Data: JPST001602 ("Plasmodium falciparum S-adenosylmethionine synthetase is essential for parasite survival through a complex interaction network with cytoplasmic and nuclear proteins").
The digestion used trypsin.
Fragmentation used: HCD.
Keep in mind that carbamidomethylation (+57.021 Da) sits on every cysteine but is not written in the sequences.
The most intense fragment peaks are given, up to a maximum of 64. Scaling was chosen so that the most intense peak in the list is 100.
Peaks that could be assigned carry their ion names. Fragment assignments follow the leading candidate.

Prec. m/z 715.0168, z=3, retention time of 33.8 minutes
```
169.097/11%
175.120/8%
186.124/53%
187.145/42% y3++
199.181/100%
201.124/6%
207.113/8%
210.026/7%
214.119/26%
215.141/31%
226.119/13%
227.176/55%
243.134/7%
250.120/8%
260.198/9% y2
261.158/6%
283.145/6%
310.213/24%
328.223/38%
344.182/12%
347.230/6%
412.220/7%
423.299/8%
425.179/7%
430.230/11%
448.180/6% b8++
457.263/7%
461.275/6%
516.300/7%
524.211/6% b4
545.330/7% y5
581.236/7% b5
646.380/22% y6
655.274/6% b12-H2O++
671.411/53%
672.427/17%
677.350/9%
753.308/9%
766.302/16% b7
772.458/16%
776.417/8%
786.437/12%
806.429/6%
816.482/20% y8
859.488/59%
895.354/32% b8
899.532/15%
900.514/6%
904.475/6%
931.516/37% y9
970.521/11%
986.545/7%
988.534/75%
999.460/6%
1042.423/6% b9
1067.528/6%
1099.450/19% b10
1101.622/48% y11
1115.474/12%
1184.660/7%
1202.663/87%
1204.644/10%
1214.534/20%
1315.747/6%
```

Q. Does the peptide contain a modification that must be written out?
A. Negative.

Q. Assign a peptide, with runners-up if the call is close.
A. HEQEGGQEFGIDGITGDIIK
Conf.: 99%
Alternative assignments: -
Likely interfering peptide: IITLESTPLNSIK [z=2] - b2 at 227.176; b3 at 328.223; y3 at 347.230; y4 at 461.275; y6 at 671.411; y7 at 772.458; y8 at 859.488; y9 at 988.534; y11 at 1202.663; y12 at 1315.747